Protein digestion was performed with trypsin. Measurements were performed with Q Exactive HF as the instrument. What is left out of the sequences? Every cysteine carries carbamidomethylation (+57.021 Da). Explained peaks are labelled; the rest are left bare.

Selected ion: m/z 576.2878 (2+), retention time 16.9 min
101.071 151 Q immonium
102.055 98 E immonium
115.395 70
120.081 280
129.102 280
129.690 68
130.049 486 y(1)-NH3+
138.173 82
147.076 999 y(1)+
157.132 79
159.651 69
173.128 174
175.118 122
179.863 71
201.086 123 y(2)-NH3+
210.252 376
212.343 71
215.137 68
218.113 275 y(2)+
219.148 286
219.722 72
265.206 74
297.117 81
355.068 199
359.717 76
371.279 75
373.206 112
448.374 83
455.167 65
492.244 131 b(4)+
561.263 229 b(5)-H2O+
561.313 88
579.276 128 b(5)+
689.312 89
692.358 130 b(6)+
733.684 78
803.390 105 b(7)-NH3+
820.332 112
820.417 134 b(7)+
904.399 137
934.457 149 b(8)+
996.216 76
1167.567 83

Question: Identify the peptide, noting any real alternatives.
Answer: KYEASLQNAQ - near certain, 99%

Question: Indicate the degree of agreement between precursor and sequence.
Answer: Calculation gives m/z 576.2882, hence an error of -0.7 ppm.

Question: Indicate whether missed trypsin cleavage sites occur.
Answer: The number of missed sites is 1: after K1.